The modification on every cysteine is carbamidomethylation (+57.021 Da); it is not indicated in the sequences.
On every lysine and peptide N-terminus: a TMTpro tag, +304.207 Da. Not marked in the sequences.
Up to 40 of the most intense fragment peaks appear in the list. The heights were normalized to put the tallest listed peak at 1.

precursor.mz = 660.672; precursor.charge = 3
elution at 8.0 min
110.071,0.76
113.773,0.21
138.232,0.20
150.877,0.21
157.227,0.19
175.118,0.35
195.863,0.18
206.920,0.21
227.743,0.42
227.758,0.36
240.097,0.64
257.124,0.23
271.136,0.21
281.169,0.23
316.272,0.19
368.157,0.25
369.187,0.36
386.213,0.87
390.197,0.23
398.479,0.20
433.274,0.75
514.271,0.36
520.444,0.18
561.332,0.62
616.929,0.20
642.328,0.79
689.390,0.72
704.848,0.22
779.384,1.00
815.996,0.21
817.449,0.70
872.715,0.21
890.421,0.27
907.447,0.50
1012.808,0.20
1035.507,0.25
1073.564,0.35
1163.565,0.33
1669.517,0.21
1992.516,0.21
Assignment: QQQQQQQHQQPNR (confidence 0.99)
Mods: only the fixed ones
Chemical formula: C74[13C]7H131N29[15N]2O27
Calculated mass: 1979.0006 Da
Intensity explained: 64%
Backbone bonds with an ion: 11 of 12
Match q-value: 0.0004
From protein: GRB10-interacting GYF protein 2 (GIGYF2, Q6Y7W6)
Protein positions: 1016-1028
Measured neutral mass: 1978.994 Da
Order taken from the database: P11-N12
Annotated peaks: y6 at 779.384; y3 at 386.213; y5 at 642.328; imm(H) at 110.071; b1 at 433.274; b3 at 689.390; b4 at 817.449; b2 at 561.332; y7 at 907.447; y3-NH3 at 369.187; y4 at 514.271; y1 at 175.118; b6 at 1073.564; y9 at 1163.565; y7-NH3 at 890.421; y8 at 1035.507; int(QQ) at 257.124; y6^2 at 390.197

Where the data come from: The origin of the sample is Homo sapiens. Recorded for this sample: material: cells. Protein digestion was performed with trypsin. Fragmentation method: HCD.